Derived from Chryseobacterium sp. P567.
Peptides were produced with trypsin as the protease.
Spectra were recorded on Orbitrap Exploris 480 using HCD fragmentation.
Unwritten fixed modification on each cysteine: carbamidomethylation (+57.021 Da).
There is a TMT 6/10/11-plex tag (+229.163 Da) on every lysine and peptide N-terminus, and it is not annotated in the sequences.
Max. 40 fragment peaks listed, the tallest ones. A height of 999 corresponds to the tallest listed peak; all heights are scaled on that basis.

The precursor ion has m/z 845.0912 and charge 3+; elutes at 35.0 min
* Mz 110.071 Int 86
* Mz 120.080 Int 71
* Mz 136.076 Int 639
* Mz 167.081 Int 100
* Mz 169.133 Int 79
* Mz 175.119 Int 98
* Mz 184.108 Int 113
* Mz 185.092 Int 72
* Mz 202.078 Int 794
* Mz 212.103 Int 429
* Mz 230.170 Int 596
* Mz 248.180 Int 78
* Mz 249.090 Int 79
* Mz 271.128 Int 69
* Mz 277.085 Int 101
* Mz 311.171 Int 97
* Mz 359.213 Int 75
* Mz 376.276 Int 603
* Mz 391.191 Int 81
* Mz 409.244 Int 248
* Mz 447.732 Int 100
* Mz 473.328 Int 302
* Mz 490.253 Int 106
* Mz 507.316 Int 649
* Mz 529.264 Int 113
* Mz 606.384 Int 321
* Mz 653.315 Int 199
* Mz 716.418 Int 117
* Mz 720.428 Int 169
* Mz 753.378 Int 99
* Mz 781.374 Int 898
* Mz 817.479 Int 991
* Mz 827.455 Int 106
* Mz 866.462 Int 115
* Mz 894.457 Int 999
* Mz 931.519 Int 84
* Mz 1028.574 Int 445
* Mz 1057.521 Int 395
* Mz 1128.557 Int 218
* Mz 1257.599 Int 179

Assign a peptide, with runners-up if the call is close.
{"EMYQIYAEM(ox)TPNPNVMK": "almost certain, 99%"}

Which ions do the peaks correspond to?
894.457  b5
817.479  y5
781.374  b4
507.316  y2
136.076  immonium Y
376.276  y1
230.170  tag ion
1028.574  y7
212.103  int PN
1057.521  b6
606.384  y3
409.244  y5++
1128.557  b7
653.315  b3
1257.599  b8
720.428  y4
866.462  a5
184.108  int PN-CO
490.253  b2
277.085  int EM(ox)
753.378  a4
311.171  int PNV
931.519  y6
249.090  int M(ox)T
359.213  b1

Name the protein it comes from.
Iron-sulfur cluster biogenesis protein NfuA (EG352_11340, A0A1Z3W4L4, Chryseobacterium indologenes), residues 99 to 115 (not unique: other genes encoding it, 4).

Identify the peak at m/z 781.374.
The ion observed at m/z 781.374 is b4. It represents the first 4 residues (EMYQ), charge 1+.